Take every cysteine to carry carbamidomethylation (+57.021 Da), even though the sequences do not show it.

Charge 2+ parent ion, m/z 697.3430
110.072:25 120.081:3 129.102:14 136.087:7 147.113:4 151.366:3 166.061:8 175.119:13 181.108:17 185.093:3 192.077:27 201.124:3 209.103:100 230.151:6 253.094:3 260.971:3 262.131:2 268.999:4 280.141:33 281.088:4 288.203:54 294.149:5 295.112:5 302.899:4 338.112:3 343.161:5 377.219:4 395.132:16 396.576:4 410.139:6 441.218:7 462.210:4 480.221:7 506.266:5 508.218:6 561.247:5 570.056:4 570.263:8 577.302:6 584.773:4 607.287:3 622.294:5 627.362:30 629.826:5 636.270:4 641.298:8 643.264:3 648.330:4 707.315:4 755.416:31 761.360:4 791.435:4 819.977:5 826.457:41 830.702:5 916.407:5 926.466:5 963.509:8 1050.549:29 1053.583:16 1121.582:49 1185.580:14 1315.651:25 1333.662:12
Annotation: 110.072 is imm. H | 120.081 is imm. F | 129.102 is y1-H2O | 147.113 is y1 | 181.108 is a2 | 209.103 is b2 | 230.151 is y2-CH4SO | 262.131 is b3-H2O | 280.141 is b3 | 294.149 is y2 | 377.219 is y3-CH4SO | 441.218 is y3 | 506.266 is y4-CH4SO | 570.263 is y4 | 577.302 is y5-CH4SO | 622.294 is b7-H2O | 641.298 is y5 | 791.435 is y7-CH4SO | 926.466 is y8 | 963.509 is y9-CH4SO | 1050.549 is y10-CH4SO | 1121.582 is y11-CH4SO | 1185.580 is y11
Sequence: AHASTATIAEFM(ox)K
ID confidence: 99%
Error: +0.5 ppm
Share of listed intensity explained: 47%
Neutral mass: 1392.671 Da

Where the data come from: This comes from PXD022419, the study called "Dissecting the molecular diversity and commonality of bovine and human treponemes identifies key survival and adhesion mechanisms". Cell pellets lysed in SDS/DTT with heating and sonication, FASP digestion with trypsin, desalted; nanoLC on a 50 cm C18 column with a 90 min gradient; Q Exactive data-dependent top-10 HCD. Conditions of this sample: organism: Treponema phagedenis; material: cell pellet. The digestion used trypsin. The spectra were recorded on Q Exactive.